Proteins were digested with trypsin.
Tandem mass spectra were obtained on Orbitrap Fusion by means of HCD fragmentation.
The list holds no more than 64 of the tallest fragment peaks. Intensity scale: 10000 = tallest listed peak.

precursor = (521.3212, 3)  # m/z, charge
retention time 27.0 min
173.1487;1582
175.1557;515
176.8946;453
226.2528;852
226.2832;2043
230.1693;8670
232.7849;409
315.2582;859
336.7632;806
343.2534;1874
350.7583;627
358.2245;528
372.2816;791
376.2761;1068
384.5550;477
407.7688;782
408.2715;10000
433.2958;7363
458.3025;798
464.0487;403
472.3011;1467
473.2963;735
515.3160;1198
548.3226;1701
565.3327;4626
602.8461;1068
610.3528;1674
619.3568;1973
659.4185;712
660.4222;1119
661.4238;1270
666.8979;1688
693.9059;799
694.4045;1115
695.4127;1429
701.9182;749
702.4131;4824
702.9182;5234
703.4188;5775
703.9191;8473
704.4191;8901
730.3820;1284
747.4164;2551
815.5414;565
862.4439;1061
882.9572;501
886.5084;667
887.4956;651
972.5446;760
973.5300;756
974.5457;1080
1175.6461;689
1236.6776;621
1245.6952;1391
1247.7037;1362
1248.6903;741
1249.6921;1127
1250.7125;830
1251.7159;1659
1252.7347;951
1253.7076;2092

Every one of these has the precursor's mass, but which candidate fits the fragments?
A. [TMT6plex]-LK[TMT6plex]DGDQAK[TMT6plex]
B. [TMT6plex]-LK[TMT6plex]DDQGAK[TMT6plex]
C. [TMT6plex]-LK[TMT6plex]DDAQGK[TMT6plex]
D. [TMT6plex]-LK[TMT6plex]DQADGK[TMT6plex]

D = [TMT6plex]-LK[TMT6plex]DQADGK[TMT6plex]. Matches (b and y ions) = 8 for A, 8 for B, 10 for C and 13 for D.

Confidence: very strong
Marked peaks:
376.2761 y1
433.2958 y2
548.3226 y3
619.3568 y4
747.4164 y5
862.4439 y6
610.3528 y7^2
343.2534 b1
350.7583 b2^2
815.5414 b3
408.2715 b3^2
472.3011 b4^2
565.3327 b6^2
315.2582 a1
515.3160 precursor-H2O^3
230.1693 tag ion